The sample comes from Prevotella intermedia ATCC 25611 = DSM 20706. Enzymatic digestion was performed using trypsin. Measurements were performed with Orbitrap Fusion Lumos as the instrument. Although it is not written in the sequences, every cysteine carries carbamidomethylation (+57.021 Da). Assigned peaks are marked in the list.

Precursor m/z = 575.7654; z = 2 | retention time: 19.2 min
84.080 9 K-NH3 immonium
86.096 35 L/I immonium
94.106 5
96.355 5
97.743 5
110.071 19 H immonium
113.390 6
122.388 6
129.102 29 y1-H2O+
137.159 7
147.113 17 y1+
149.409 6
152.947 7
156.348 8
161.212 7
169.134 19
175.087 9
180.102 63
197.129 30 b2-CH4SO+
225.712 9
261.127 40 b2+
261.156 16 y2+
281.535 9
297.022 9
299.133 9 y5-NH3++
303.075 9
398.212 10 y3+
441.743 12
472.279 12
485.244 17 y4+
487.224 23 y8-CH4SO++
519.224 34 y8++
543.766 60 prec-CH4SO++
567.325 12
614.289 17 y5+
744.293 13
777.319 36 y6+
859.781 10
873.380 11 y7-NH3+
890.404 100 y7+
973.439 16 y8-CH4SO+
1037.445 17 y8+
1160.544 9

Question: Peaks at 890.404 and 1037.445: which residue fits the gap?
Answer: The residue mass of methionine (M) with oxidation is 147.035, which matches the gap of 147.041.

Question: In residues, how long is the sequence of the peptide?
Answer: The peptide is 9 residues long.

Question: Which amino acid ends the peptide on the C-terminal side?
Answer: Residue: lysine (K).

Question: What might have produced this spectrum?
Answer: IM[Oxidation]LM[Dioxidation]ESHNK [high]

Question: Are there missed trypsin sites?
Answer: There are none.